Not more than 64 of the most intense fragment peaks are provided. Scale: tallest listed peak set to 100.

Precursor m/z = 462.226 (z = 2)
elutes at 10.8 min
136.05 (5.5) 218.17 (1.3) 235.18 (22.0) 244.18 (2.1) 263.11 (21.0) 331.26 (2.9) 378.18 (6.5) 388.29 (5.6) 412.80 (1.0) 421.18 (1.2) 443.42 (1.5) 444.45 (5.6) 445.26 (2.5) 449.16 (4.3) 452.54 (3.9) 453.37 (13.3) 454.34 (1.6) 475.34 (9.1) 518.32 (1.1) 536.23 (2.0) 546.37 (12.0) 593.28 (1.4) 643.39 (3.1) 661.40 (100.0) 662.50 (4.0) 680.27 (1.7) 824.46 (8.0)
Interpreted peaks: 136.05 -> Imm-Y, 235.18 -> a2, 244.18 -> y2, 263.11 -> b2, 331.26 -> y3, 378.18 -> b3, 388.29 -> y4, 449.16 -> b4, 453.37 -> precursor-H2O 2+, 475.34 -> y5, 518.32 -> b5-H2O, 536.23 -> b5, 546.37 -> y6, 593.28 -> b6, 643.39 -> y7-H2O, 661.40 -> y7, 662.50 -> y7 13C, 680.27 -> b7, 824.46 -> y8
Leading candidate: VYDASGSPK
Chance of being right: 99%
Lower-ranked matches: n/a
Modified residues: none
Theoretical neutral mass: 922.4396 Da
Bond coverage: 7 of 8

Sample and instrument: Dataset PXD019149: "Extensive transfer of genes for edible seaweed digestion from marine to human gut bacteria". Sample origin: Bacteroides thetaiotaomicron. Digest: trypsin. The spectra come from LTQ Orbitrap Classic, and fragmentation was by CID. Fragments were measured at unit resolution, so match them within 0.5 m/z.